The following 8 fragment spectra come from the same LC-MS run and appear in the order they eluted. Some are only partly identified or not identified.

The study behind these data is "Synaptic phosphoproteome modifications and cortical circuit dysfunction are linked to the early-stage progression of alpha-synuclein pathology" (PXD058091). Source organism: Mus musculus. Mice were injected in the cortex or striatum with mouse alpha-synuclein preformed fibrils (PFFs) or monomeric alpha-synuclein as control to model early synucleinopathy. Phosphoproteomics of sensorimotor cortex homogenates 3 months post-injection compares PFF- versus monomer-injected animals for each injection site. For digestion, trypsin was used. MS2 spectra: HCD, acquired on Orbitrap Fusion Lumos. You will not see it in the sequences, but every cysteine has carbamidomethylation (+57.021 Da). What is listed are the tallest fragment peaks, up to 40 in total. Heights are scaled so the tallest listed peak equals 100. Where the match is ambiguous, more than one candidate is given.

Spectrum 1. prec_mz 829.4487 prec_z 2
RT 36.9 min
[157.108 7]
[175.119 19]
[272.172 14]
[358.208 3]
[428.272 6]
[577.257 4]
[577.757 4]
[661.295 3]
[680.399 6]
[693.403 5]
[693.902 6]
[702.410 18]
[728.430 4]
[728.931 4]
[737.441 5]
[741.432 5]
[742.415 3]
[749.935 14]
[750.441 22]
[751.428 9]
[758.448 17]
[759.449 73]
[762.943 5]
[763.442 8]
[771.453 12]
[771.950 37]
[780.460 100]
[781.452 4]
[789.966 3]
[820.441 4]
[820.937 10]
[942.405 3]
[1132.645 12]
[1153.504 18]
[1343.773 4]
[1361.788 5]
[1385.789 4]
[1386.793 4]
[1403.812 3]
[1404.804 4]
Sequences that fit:
1) RPPVVVNLSTS[Phospho]PRR, 50%
2) RPPVVVNLS[Phospho]TSPRR, 5%
3) anything else, 45%
Same sequence; the site is what is uncertain.
Marked peaks (best match): [(157.108, "y1-H2O"), (175.119, "y1"), (428.272, "y3"), (577.257, "y4-H2O"), (693.403, "b13-H3PO4 2+"), (693.902, "b13-H3PO4 2+ isotope"), (702.410, "y13-H3PO4 2+"), (780.460, "precursor-H3PO4 2+"), (820.441, "precursor-H2O 2+"), (820.937, "precursor-NH3 2+"), (1132.645, "b11-H3PO4"), (1385.789, "b13-H3PO4"), (1386.793, "b13-H3PO4 isotope"), (1403.812, "y13-H3PO4"), (1404.804, "y13-H3PO4 isotope")]

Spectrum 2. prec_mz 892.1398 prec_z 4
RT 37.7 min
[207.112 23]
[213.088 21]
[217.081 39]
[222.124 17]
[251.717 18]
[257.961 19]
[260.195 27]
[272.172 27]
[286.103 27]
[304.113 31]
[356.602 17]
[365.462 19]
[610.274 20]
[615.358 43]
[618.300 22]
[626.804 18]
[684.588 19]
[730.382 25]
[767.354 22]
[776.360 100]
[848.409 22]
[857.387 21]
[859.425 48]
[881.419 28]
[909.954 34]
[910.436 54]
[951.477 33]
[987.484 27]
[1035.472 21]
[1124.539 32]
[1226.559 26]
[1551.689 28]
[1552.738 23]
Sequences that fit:
1) TDSFSNTASSPDATS[Phospho]PTGPLPSDQHQEDSGKAPR, 35%
2) TDSFSNTASS[Phospho]PDATSPTGPLPSDQHQEDSGKAPR, 30%
3) TDSFSNTAS[Phospho]SPDATSPTGPLPSDQHQEDSGKAPR, 5%
4) TDSFSNTASSPDAT[Phospho]SPTGPLPSDQHQEDSGKAPR, 5%
5) anything else, 25%
Same sequence; the site is what is uncertain.
Marked peaks (best match): [(213.088, "int. PD"), (217.081, "b2"), (272.172, "y2"), (286.103, "b3-H2O"), (304.113, "b3"), (615.358, "y6"), (626.804, "y11 2+"), (730.382, "y7"), (767.354, "y14-H2O 2+"), (776.360, "y14 2+"), (859.425, "y8"), (881.419, "y16 2+"), (987.484, "y9"), (1124.539, "y10")]

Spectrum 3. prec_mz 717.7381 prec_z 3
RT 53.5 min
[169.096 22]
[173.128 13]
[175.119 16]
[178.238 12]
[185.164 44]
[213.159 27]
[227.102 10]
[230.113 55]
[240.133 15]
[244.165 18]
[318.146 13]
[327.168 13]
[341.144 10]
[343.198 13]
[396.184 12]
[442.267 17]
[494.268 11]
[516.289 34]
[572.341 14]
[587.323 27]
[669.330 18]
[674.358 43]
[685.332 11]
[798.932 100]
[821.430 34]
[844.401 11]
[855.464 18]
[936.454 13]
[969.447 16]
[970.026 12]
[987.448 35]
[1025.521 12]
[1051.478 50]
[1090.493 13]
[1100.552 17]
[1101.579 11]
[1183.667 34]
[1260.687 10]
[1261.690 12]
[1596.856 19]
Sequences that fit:
1) VITQIPGATSPGKVETPSLQK, 90%
Marked peaks: [(185.164, "a2"), (213.159, "b2"), (230.113, "int. GAT"), (327.168, "int. PGAT"), (343.198, "int. ITQ"), (442.267, "b4"), (572.341, "y5"), (798.932, "y16 2+"), (970.026, "y19 2+"), (1183.667, "y11"), (1596.856, "y16")]

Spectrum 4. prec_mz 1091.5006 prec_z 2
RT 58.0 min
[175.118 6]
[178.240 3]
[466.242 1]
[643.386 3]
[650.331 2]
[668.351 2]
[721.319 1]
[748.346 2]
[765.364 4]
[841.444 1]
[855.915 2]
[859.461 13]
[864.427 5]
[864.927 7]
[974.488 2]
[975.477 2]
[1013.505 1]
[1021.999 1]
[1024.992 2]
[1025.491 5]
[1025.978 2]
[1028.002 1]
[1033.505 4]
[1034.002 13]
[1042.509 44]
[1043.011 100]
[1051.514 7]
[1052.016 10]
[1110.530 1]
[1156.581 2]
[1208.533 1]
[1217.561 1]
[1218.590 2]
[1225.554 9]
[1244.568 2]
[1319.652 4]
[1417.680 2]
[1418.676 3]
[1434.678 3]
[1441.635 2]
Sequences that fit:
1) GLGEHRDYLS[Phospho]DSELNQLR, 90%
Marked peaks: [(175.118, "y1"), (643.386, "y5"), (650.331, "b6"), (721.319, "b13-H3PO4 2+"), (765.364, "b7"), (841.444, "y7-H2O"), (859.461, "y7"), (864.427, "y14-H3PO4 2+"), (864.927, "y14-H3PO4 2+ isotope"), (974.488, "y8"), (1042.509, "precursor-H3PO4 2+"), (1043.011, "precursor-H3PO4 2+ isotope"), (1110.530, "b10-H3PO4"), (1225.554, "b11-H3PO4"), (1319.652, "y11-H3PO4"), (1434.678, "y12-H3PO4"), (1441.635, "b13-H3PO4")]

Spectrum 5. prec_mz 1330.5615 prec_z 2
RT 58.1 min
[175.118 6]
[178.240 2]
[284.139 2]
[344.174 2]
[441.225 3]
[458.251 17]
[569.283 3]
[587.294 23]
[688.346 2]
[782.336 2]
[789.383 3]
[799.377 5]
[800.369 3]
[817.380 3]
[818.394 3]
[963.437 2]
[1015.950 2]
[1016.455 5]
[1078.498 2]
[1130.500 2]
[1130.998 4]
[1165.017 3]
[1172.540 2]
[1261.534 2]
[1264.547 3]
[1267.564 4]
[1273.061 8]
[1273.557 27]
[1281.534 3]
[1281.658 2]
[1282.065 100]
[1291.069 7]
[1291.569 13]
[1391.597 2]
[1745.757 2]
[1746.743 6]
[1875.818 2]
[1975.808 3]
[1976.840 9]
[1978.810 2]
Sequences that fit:
1) S[Phospho]FSVEREPQENNSNYPDEPWR, 60%
2) SFS[Phospho]VEREPQENNSNYPDEPWR, 30%
Same sequence; the site is what is uncertain.
Marked peaks (best match): [(175.118, "y1"), (344.174, "y2-NH3"), (441.225, "y3-NH3"), (458.251, "y3"), (569.283, "y4-H2O"), (587.294, "y4"), (688.346, "b6-H3PO4"), (799.377, "y6"), (817.380, "b7-H3PO4"), (1015.950, "y16 2+"), (1165.017, "y19-NH3 2+"), (1391.597, "y11"), (1745.757, "y14")]

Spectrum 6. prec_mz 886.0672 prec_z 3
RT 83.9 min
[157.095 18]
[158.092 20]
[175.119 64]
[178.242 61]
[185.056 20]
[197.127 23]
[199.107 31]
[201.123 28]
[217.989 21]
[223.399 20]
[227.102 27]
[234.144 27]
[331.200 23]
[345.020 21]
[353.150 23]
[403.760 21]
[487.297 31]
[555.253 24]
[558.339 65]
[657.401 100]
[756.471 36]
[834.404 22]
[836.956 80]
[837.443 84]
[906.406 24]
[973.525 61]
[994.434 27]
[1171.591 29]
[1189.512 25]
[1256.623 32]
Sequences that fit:
1) GAAS[Phospho]STDSLDTLSNGPEGCVVAAVAAR, 20%
2) GAASS[Phospho]TDSLDTLSNGPEGCVVAAVAAR, 20%
3) GAASSTDS[Phospho]LDTLSNGPEGCVVAAVAAR, 15%
4) GAASSTDSLDTLS[Phospho]NGPEGCVVAAVAAR, 10%
5) anything else, 35%
Same sequence; the site is what is uncertain.
Marked peaks (best match): [(158.092, "y1-NH3"), (175.119, "y1"), (487.297, "y5"), (558.339, "y6"), (657.401, "y7"), (756.471, "y8"), (973.525, "y10")]

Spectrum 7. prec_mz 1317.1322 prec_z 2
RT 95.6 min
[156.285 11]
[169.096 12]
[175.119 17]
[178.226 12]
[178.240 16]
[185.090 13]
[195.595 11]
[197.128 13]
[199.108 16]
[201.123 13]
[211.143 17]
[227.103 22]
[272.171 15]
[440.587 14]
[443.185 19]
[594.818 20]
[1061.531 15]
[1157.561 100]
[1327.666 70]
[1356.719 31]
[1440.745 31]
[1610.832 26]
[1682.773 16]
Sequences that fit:
1) TLS[Phospho]PSEEAQGLLGLPSMAAEVEAPR, 55%
2) T[Phospho]LSPSEEAQGLLGLPSMAAEVEAPR, 20%
3) TLSPS[Phospho]EEAQGLLGLPSMAAEVEAPR, 15%
Same sequence; the site is what is uncertain.
Marked peaks (best match): [(169.096, "int. AP"), (175.119, "y1"), (185.090, "int. PS"), (197.128, "b2-H2O"), (211.143, "int. LP"), (272.171, "y2"), (1157.561, "y11"), (1327.666, "y13"), (1440.745, "y14")]

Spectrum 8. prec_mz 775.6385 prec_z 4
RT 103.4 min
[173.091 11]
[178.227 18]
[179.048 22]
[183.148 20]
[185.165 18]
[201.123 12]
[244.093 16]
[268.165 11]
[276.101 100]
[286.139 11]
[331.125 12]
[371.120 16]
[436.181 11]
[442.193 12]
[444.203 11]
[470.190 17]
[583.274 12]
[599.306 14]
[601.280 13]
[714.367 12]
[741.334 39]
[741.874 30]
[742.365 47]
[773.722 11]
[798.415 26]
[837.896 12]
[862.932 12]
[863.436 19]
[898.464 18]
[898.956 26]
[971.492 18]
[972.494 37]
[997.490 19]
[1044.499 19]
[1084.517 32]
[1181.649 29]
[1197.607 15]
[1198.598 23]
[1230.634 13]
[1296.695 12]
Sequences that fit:
1) ESGDVLLSGADIFAELGEVISGAKPAHCEK, 90%
Marked peaks: [(244.093, "int. GAD"), (286.139, "int. GEV"), (331.125, "int. SGAD"), (371.120, "b4-H2O"), (436.181, "y3"), (470.190, "b5-H2O"), (583.274, "b6-H2O"), (599.306, "y11 2+"), (601.280, "b6"), (714.367, "b7"), (741.334, "y6"), (741.874, "y14 2+"), (798.415, "y15 2+"), (862.932, "y16 2+"), (863.436, "y16 2+ isotope"), (898.464, "y17 2+"), (997.490, "y9"), (1044.499, "b11"), (1084.517, "y10"), (1197.607, "y11"), (1296.695, "y12")]